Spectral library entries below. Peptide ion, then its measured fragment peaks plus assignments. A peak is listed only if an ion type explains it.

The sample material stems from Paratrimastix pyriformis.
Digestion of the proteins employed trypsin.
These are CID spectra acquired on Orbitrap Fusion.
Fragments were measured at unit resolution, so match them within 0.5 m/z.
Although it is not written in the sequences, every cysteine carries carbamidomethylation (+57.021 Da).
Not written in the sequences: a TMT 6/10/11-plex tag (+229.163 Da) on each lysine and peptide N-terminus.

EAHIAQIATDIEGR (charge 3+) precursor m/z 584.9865
232.11	7	y2
284.30	13	b3++
340.69	28	b4++
376.30	40	b5++
440.22	100	b6++
474.22	19	y4
492.88	12	y9-H2O++
496.83	63	b7++
532.31	66	b8++
567.18	40	b3
573.75	33	b9-H2O++
578.81	57	prec-H2O+++
640.37	25	b10++
680.25	15	b4
690.27	47	y6
691.35	9	y6 isotope
743.27	7	y7-H2O
751.37	17	b5
752.88	12	b12-NH3++ or b12-H2O++
761.44	70	b12++ or y7
874.41	31	y8
1002.48	11	y9
1073.64	10	y10
Reliability: firm, 99%

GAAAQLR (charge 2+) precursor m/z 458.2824
158.10	12	y1-NH3
175.16	33	y1
259.15	5	a1
271.17	16	y2-NH3
287.23	6	b1
288.24	4	y2
330.27	4	a2
358.24	10	b2
359.20	2	b2 isotope
399.26	2	y3-NH3
416.27	2	y3
429.26	27	b3
430.13	2	b3 isotope
449.42	28	prec-H2O++
487.32	5	y4
500.27	41	b4
501.28	3	b4 isotope
558.33	10	y5
600.33	6	a5
610.31	5	b5-H2O
628.33	100	b5
724.38	4	b6-NH3
741.46	46	b6
Reliability: firm, 99%

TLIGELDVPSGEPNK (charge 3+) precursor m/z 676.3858
294.26	15	y3++
376.32	5	y1
470.42	19	y7-H2O++
479.32	100	y7++
486.29	6	b7++
490.27	5	y2
529.02	7	y8++
535.87	25	b8++
570.43	4	y3-NH3
587.31	58	y3
588.31	7	y3 isotope
716.29	4	y4
721.02	8	b12++
743.42	7	b5
773.51	5	y5
856.46	3	b6
957.65	39	y7
971.59	22	b7
1070.89	83	b8
1440.89	6	b12
Reliability: firm, 99%

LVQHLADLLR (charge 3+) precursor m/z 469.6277
175.08	2	y1
354.43	100	b4++
401.38	14	y3
410.84	52	b5++
419.29	17	y7++
442.39	5	b2
446.42	12	b6++
463.73	12	prec-H2O+++
503.83	19	b7++
516.30	16	y4
517.27	7	y4 isotope
570.31	44	b3
571.34	11	b3 isotope
587.33	81	y5
588.27	20	y5 isotope
700.39	34	y6
701.52	10	y6 isotope
707.43	18	b4
708.49	4	b4 isotope
Reliability: firm, 99%

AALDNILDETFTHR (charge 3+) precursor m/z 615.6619
301.19	5	b1
312.22	7	y2
372.24	7	b2
395.66	6	y6++
413.24	17	y3
414.40	32	b6++
453.29	16	y7++
470.69	8	b7++
485.36	13	b3
486.27	4	b3 isotope
510.02	30	y8++
560.29	24	y4
561.30	11	y4 isotope
566.38	6	y9++
600.37	23	b4
601.38	12	b4 isotope
609.81	20	prec-H2O+++
634.61	10	b10-H2O++
661.36	24	y5
662.42	9	y5 isotope
708.03	3	b11-H2O++
714.39	100	b5
790.27	18	y6
827.47	62	b6
905.50	64	y7
906.54	33	y7 isotope
940.52	9	b7
1018.58	36	y8
1019.62	18	y8 isotope
1055.64	7	b8
1056.58	5	b8 isotope
Reliability: firm, 99%